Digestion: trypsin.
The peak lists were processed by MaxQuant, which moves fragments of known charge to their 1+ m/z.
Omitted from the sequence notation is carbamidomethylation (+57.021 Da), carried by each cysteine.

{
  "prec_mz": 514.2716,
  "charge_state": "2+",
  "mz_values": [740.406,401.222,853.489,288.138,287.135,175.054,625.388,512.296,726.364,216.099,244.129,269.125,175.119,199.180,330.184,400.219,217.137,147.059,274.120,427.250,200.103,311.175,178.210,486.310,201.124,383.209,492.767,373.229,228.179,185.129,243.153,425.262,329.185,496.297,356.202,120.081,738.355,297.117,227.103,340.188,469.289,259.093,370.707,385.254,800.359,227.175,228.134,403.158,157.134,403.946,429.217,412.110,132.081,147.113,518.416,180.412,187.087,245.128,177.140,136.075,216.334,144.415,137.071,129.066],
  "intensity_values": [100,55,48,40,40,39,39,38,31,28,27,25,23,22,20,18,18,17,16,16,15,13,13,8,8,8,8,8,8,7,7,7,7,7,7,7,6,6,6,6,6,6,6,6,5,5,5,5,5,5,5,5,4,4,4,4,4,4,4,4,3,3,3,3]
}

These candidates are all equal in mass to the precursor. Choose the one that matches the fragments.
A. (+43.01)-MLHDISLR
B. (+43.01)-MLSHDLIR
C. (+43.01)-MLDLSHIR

Pick C, (+43.01)-MLDLSHIR. b and y ions matched to peaks: 7 for A, 7 for B and 9 for C.

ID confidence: 0.90
Peak labels: 147.06 (a1) | 175.05 (b1) | 175.12 (y1) | 201.12 (int(LS)) | 288.14 (b2) | 370.71 (y6++) | 425.26 (y3) | 427.25 (y7++) | 512.30 (y4) | 740.41 (y6) | 853.49 (y7)